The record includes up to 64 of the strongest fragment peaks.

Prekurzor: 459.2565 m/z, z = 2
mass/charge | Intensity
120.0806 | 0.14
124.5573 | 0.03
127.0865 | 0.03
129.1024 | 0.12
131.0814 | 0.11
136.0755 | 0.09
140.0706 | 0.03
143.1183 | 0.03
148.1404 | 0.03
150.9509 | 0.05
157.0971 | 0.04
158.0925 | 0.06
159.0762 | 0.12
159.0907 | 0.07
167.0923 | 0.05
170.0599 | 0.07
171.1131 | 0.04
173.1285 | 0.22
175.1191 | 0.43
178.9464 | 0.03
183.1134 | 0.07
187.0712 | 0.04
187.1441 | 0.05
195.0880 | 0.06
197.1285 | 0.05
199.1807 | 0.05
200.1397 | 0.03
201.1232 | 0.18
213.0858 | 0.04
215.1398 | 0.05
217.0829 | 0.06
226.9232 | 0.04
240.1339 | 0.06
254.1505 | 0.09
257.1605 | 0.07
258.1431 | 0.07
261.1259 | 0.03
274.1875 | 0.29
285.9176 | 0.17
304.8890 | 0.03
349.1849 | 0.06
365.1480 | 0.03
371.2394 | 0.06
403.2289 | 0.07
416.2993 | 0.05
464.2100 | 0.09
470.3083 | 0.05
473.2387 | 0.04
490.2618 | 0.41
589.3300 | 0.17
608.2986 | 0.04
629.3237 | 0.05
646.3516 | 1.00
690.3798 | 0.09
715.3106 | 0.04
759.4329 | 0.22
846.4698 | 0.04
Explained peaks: y1 +R 175.1191 | y2 +V 274.1875 | y3 +E 403.2289 | y4 +S 490.2618 | y5 +V 589.3300 | y6 +G 646.3516 | y7 +L 759.4329 | y8 +S 846.4698 | b2 +AS 159.0762 | y1-NH3 158.0925 | y2-NH3 257.1605 | y4-NH3 473.2387 | y6-NH3 629.3237 | b3-H2O 254.1505 | a2 131.0814 | int(GV-CO) 129.1024 | int(LG-CO) 143.1183 | int(GV) 157.0971 | int(LG) 171.1131 | int(SL-CO) 173.1285 | int(SL-H2O) 183.1134 | int(SL) 201.1232 | int(SE) 217.0829 | int(SLG-H2O) 240.1339 | int(SLG) 258.1431
Hits:
1. ASLGVSEVR (near certain, 99%)
Chemical formula: C38H68N12O14
Theoretical neutral mass: 916.4978 Da
Precursor error: +0.7 ppm
Backbone bonds with an ion: 8 of 8
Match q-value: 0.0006
Neutral mass: 916.498 Da
Order not fixed by the main ion series: none

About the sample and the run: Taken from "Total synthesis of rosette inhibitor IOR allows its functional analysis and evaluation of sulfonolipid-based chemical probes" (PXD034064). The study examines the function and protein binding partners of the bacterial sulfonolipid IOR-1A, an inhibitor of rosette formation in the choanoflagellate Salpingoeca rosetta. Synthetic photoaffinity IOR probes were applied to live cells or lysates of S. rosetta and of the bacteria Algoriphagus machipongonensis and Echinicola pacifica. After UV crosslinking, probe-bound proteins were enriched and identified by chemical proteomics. Peptides were produced with trypsin as the protease.